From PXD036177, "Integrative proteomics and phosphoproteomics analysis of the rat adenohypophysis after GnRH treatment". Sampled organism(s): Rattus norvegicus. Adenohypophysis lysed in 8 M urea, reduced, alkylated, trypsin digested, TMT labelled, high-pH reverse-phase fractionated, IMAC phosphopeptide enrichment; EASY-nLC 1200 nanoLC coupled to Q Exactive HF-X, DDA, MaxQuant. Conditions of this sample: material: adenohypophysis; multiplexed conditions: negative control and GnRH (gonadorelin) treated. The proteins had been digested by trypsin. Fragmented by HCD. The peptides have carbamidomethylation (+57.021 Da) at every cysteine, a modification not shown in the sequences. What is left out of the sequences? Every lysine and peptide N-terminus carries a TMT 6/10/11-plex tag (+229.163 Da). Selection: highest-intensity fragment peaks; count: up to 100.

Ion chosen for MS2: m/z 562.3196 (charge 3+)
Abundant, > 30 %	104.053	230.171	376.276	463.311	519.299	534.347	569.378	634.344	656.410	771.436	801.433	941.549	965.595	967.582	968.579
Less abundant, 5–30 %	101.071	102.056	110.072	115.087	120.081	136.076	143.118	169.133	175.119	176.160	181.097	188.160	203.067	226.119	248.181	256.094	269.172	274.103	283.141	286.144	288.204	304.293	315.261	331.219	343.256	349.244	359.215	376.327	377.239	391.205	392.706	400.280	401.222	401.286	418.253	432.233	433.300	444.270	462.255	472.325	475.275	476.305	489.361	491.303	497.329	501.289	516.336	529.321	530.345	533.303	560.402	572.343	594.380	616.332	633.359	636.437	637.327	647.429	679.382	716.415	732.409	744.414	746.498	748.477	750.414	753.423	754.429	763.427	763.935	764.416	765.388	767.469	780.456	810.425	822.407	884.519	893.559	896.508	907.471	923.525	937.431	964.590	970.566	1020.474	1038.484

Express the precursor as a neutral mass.
The m/z less the proton mass (1.00728), all multiplied by 3, is 1683.937 Da.

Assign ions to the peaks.
y1 = 175.119, y2 = 288.204, y3 = 401.286, y4 = 472.325, y5 = 569.378, y6 = 656.410, y7 = 771.436, y8 = 884.519, y9 = 941.549, b1 = 331.219, b2 = 418.253, b3 = 519.299, b5 = 744.414, b6 = 801.433, y7-H2O = 753.423, y9-H2O = 923.525, b3-H2O = 501.289, b7-H2O = 896.508, a3 = 491.303, a5 = 716.415, int PQG = 283.141, imm Q = 101.071, intact tag = 230.171

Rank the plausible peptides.
TSTPQGLDSPALLR
ID confidence: secure

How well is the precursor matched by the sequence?
Computed m/z 562.3192, giving +0.7 ppm error.

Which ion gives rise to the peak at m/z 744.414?
The ion at m/z 744.414 is b5, corresponding to the first 5 residues (TSTPQ), charge 1+.